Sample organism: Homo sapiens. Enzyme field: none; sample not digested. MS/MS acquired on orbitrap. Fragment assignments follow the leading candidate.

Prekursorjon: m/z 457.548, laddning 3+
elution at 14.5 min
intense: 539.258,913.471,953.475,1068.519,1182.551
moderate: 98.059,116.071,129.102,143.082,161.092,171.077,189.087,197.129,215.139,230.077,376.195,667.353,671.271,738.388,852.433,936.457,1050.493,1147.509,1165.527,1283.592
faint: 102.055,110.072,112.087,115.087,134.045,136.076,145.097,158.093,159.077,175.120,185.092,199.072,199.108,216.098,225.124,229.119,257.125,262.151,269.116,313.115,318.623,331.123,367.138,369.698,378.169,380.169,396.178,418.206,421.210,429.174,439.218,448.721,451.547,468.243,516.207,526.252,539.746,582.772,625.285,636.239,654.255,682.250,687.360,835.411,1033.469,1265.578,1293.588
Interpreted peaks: 175.120 [y1+] | 262.151 [y2+] | 376.195 [y3+] | 539.258 [y4+] | 667.353 [y5+] | 738.388 [y6+] | 369.698 [y6++] | 852.433 [y7+] | 953.475 [y8+] | 1182.551 [y10+] | 1283.592 [y11+] | 189.087 [b2+] | 158.093 [y1-NH3+] | 835.411 [y7-NH3+] | 418.206 [y7-NH3++] | 936.457 [y8-NH3+] | 468.243 [y8-H2O++] | 1050.493 [y9-H2O+] | 1165.527 [y10-NH3+] | 582.772 [y10-H2O++] | 1265.578 [y11-H2O+] | 171.077 [b2-H2O+] | 161.092 [a2+] | 451.547 [precursor-H2O+++] | 216.098 [internal TN] | 230.077 [internal ND] | 313.115 [internal TND-H2O] | 331.123 [internal TND] | 112.087 [immonium R-NH3] | 136.076 [immonium Y]
Proposed sequence: STNDTNAKYNSR, 0.99
Theoretical neutral mass: 1369.6222 Da
Bond coverage: 10 of 11
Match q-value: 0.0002
Protein's organism: Homo sapiens
Precursor neutral mass: 1369.622 Da
Residues whose order the peaks leave open: N3-D4